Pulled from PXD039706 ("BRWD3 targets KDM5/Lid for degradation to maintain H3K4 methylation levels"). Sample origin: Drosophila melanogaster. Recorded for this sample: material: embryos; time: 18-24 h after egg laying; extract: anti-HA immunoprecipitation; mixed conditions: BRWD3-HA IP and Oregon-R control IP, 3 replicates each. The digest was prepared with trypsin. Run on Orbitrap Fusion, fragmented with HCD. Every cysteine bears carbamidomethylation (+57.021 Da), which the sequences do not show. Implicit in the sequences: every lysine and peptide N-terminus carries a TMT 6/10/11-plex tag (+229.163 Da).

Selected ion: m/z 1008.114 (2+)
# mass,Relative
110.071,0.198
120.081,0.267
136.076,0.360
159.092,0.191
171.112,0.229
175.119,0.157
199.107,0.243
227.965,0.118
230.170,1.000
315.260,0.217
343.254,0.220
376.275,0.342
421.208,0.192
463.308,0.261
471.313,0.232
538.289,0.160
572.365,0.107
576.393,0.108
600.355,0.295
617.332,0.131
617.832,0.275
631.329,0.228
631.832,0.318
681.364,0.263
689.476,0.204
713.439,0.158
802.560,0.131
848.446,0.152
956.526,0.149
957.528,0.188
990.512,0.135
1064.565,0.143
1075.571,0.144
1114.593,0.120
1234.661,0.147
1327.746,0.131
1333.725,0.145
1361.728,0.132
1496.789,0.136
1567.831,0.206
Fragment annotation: 376.275 (y1); 463.308 (y2); 576.393 (y3); 689.476 (y4); 802.560 (y5); 343.254 (b1); 471.313 (b2); 600.355 (b3); 713.439 (b4); 956.526 (b6); 1114.593 (b8); 315.260 (a1); 572.365 (a3); 230.170 (tag ion)
Best candidate: IQEIQDTGVILLSK
Reliability: 0.99
Alternatives: nothing close
PTMs: only the fixed ones
Elemental formula: C85[13C]8H161N19[15N]2O27
Theoretical neutral mass: 2014.2080 Da
Cleavages seen: 11 of 13
From protein: Karst, isoform E (kst, A8JNJ6)
Residues: 2353-2366
Observed mass: 2014.213 Da
Residues whose order the peaks leave open: Q5-D6, T7-G8